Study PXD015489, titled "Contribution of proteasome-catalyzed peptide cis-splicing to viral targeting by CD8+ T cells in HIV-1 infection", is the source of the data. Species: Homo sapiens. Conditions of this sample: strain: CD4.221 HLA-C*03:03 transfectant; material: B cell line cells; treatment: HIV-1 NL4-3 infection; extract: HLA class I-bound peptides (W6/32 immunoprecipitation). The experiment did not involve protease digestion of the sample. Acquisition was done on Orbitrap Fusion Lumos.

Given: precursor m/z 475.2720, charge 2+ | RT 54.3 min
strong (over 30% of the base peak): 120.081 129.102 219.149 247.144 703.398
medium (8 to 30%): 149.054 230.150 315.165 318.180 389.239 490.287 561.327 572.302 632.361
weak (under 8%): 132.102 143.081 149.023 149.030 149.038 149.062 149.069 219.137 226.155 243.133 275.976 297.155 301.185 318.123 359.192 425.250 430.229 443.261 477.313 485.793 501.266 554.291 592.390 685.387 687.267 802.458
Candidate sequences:
- FVAAATKEL: very strong
Modifications: none
Elemental formula: C44H72N10O13
Theoretical neutral mass: 948.5280 Da
Protein match: Plectin (PLEC, Q15149)
Protein positions: 758-766
Organism: Homo sapiens
Measured neutral mass: 948.529 Da
What each peak is:
219.149 a2
120.081 imm(F)
703.398 y7
247.144 b2
230.150 internal TK
561.327 y5
389.239 y3
318.180 b3
315.165 internal AAAT
632.361 y6
490.287 y4
685.387 y7-H2O
430.229 internal ATKE
132.102 y1
301.185 internal ATK
243.133 y2-H2O
143.081 internal AA
359.192 internal TKE